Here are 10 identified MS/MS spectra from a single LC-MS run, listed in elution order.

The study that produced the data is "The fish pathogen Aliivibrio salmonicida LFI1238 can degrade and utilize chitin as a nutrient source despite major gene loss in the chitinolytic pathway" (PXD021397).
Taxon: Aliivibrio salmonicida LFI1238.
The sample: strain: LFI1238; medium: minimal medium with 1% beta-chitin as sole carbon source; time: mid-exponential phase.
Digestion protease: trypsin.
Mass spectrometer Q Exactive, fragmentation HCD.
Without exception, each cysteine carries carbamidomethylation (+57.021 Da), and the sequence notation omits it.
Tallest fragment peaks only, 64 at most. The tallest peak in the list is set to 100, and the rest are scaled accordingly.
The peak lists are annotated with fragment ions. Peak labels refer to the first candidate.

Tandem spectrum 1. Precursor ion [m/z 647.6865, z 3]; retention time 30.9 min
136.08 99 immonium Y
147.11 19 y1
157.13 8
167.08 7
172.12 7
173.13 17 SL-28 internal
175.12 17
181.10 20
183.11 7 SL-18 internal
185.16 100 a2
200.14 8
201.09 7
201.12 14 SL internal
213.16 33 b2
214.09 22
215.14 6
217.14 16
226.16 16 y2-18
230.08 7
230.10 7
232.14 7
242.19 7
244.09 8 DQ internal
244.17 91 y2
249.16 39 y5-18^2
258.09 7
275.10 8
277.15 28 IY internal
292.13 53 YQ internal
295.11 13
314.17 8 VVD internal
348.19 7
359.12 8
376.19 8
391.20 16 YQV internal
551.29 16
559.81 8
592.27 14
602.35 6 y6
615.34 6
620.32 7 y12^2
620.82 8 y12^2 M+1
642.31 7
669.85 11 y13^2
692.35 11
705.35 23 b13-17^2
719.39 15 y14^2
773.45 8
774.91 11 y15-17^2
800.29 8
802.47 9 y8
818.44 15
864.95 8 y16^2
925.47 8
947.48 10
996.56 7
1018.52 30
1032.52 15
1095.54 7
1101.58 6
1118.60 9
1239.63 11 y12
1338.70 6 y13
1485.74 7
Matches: {"VIYQVVDQGHSLSSALPK": "almost certain, 99%"}
Elemental formula: C87H141N23O27 | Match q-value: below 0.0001 | Precursor neutral mass: 1940.038 Da | Stretches of unproven order: V1-I2, Y3-Q4, D7-H10, S11-L12, S13-L16

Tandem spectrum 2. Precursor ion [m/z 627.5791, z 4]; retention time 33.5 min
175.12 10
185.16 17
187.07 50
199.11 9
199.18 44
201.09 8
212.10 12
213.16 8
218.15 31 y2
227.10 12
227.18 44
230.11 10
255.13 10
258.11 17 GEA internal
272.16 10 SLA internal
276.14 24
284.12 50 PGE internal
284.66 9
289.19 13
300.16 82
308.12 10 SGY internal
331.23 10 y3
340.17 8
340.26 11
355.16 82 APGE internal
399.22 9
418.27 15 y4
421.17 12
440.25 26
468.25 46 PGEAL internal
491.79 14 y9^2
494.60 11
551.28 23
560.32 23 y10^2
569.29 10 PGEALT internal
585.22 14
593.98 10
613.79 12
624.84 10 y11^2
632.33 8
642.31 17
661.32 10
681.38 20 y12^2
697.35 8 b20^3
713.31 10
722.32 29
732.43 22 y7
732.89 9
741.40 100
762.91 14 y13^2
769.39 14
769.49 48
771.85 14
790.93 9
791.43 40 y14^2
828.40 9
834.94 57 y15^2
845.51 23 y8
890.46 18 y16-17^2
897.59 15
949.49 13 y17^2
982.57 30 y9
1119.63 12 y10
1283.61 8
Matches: {"AAPGEALTQSGYIEHHLSNLSLAK": "almost certain, 99%"}
Elemental formula: C110H175N31O36 | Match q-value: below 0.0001 | Precursor neutral mass: 2506.287 Da | Stretches of unproven order: A1-L7, T8-Q9, S18-L20, A23-K24
Likely interfering peptide: DALVPEENDKPTVIALR/3 at m/z 627.34, with y1 175.12, b2 187.07, b3 300.16, b4 399.22, y7 769.49, y8 897.59

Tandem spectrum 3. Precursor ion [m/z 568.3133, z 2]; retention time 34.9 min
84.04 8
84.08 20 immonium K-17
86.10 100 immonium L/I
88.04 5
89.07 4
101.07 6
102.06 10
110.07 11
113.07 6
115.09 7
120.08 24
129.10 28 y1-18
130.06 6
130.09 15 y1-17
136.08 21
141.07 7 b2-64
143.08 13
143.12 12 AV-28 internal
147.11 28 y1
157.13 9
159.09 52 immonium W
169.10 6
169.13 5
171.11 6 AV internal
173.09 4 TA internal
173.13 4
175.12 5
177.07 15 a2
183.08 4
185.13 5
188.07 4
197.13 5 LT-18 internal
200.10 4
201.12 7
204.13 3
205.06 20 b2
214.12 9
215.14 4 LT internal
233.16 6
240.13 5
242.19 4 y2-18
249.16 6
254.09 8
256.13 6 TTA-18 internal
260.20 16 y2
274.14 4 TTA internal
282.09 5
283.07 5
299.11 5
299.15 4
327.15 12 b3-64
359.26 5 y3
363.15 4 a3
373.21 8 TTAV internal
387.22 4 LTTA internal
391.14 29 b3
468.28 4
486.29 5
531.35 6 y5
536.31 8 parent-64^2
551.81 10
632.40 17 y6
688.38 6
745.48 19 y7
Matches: {"M[Oxidation]GWLTTAVIK": "almost certain, 99%"}
Elemental formula: C52H86N12O14S | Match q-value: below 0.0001 | Precursor neutral mass: 1134.612 Da | Stretches of unproven order: M1-G2, T6-A7

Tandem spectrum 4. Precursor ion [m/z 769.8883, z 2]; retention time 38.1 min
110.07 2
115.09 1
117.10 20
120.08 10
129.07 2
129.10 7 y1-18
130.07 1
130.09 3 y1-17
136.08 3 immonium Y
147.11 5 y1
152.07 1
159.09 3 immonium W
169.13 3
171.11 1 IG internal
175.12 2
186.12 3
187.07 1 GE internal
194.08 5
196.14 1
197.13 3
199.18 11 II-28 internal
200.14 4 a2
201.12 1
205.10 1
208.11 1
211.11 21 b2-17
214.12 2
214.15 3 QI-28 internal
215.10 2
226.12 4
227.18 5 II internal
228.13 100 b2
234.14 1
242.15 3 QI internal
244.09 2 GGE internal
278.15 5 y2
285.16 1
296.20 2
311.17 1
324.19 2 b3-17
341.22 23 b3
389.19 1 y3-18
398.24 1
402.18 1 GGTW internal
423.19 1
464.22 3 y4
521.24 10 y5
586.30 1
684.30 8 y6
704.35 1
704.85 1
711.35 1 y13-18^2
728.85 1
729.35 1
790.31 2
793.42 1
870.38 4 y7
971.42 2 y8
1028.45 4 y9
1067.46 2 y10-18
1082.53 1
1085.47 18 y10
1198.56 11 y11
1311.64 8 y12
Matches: {"VQIIGGTWYGGEMK": "almost certain, 99%"}
Elemental formula: C70H107N17O20S | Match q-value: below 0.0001 | Precursor neutral mass: 1537.762 Da | Stretches of unproven order: V1-Q2, G11-E12

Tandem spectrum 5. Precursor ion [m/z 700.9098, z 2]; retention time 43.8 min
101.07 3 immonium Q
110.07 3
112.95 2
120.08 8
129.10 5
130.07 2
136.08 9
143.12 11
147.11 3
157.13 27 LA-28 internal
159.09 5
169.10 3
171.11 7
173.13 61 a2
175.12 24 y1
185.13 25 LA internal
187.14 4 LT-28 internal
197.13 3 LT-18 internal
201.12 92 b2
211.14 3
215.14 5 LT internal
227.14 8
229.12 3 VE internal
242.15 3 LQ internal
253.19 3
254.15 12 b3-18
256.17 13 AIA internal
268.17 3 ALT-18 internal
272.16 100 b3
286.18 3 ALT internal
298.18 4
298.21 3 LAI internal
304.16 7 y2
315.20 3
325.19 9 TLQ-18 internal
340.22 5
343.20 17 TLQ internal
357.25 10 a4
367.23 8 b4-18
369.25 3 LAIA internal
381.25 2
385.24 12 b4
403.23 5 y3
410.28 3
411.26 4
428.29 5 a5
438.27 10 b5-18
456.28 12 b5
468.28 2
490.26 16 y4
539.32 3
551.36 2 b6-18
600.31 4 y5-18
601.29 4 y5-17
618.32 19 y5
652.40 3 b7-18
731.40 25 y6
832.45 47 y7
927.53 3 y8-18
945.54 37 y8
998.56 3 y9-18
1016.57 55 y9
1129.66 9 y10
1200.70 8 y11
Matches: {"SLAIALTLQSVER": "almost certain, 99%"}
Elemental formula: C61H109N17O20 | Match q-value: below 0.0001 | Precursor neutral mass: 1399.805 Da | Stretches of unproven order: S1-L2

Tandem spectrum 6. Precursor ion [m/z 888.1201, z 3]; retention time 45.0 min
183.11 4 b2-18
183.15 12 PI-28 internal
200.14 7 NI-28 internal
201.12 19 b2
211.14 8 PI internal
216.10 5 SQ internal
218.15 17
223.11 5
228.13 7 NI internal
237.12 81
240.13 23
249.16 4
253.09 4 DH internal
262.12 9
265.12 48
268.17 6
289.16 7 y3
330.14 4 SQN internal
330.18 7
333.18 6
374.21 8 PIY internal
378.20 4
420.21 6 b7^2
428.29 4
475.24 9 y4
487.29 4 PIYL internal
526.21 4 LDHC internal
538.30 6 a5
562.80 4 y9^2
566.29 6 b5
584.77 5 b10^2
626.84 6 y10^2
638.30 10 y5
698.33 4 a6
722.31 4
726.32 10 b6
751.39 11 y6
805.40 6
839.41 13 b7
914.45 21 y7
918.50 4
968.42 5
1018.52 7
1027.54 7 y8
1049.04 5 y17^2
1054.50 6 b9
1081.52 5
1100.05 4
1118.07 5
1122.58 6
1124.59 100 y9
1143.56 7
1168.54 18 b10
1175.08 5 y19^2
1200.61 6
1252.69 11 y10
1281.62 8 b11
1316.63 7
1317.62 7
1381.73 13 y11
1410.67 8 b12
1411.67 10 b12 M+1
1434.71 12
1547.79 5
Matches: {"SILDHCISQNIEKPIYLYWGGR": "almost certain, 99%"}
Elemental formula: C121H184N32O34S | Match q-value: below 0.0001 | Precursor neutral mass: 2661.338 Da | Stretches of unproven order: S1-I2, D4-H5, S8-Q9, G20-R22

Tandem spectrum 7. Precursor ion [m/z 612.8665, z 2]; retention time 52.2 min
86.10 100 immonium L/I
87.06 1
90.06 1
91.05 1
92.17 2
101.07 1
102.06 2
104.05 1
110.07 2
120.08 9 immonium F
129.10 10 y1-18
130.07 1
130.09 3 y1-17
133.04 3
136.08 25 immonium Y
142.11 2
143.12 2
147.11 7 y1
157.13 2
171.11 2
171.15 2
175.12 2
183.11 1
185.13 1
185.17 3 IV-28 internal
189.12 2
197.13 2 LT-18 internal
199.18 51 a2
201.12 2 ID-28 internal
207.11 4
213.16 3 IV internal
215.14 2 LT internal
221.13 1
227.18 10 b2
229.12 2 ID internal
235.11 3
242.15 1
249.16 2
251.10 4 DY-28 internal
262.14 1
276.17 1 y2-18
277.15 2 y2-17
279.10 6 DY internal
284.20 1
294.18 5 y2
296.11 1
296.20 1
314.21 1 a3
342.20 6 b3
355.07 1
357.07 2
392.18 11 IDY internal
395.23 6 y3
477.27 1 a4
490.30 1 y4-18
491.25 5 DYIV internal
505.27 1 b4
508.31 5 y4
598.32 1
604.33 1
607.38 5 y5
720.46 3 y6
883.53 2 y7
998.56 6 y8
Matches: {"LIDYIVLTFK": "almost certain, 99%"}
Elemental formula: C61H97N11O15 | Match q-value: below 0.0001 | Precursor neutral mass: 1223.718 Da | Stretches of unproven order: none

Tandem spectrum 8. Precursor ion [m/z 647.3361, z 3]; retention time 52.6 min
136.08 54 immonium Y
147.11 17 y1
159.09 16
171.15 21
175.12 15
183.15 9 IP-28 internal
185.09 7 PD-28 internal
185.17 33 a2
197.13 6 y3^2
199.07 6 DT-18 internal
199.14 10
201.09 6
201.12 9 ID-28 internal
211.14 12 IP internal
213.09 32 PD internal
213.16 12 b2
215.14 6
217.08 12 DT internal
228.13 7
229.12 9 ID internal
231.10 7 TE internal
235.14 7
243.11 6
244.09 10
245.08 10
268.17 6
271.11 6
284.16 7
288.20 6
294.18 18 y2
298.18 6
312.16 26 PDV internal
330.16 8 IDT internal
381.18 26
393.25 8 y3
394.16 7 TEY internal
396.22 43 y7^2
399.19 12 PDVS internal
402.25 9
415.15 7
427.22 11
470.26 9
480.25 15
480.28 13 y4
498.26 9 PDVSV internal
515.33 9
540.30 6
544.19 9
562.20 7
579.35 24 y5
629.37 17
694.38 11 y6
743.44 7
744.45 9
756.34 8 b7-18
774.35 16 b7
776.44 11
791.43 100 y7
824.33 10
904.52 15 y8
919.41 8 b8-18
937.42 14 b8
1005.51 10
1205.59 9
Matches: {"VIDTDTEYVIPDVSVFK": "almost certain, 99%"}
Elemental formula: C89H138N18O30 | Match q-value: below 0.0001 | Precursor neutral mass: 1938.986 Da | Stretches of unproven order: V1-I2, D3-E7

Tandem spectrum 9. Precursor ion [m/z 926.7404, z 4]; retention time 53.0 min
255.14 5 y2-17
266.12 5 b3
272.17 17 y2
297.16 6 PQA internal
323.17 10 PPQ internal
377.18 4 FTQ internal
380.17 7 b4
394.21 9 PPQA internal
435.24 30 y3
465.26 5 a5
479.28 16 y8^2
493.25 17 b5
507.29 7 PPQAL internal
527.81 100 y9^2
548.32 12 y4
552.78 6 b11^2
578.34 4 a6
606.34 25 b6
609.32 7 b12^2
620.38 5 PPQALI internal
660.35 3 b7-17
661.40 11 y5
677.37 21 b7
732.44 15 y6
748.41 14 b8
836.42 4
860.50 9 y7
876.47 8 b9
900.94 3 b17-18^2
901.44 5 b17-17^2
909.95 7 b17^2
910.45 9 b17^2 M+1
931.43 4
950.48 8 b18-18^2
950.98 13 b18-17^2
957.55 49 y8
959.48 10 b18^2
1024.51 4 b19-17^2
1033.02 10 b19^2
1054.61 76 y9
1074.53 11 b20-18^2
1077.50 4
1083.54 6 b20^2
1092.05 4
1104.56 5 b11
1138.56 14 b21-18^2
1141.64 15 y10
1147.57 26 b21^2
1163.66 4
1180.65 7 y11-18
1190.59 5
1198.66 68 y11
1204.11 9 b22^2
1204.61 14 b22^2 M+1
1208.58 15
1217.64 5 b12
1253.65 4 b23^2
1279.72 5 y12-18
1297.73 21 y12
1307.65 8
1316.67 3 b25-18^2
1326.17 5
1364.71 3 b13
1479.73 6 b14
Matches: {"AHGNLLAAQNNLFDTHTVFTQIVGSPPQALIYPR": "almost certain, 99%"}
Elemental formula: C168H259N47O48 | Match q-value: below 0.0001 | Precursor neutral mass: 3702.932 Da | Stretches of unproven order: A1-G3, T15-T17, P33-R34

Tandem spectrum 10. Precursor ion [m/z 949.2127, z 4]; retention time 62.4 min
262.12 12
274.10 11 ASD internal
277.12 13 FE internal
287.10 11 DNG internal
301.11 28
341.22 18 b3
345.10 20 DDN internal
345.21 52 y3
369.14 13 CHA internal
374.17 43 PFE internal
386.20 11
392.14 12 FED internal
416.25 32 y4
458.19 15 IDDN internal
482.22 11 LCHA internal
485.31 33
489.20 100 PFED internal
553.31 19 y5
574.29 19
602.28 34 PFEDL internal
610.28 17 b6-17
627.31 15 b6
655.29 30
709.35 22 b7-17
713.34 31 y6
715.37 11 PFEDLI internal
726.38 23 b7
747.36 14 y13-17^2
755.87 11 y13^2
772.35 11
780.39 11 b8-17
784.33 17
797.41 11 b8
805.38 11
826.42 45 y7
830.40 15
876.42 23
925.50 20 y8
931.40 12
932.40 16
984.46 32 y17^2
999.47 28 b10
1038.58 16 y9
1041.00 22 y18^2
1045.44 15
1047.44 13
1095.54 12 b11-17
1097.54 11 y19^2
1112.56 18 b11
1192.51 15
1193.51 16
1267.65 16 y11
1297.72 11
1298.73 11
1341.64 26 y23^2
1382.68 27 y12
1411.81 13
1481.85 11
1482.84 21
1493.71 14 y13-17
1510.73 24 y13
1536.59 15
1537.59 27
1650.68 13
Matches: {"NIIDNGVASDIPFEDLIDDNIQDNDLVLCHAPTK": "almost certain, 99%"}
Elemental formula: C163H257N43O59S | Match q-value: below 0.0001 | Precursor neutral mass: 3792.822 Da | Stretches of unproven order: N1-I3, D4-G6, S9-D10, P12-D15, D18-I21, N24-D25, P32-K34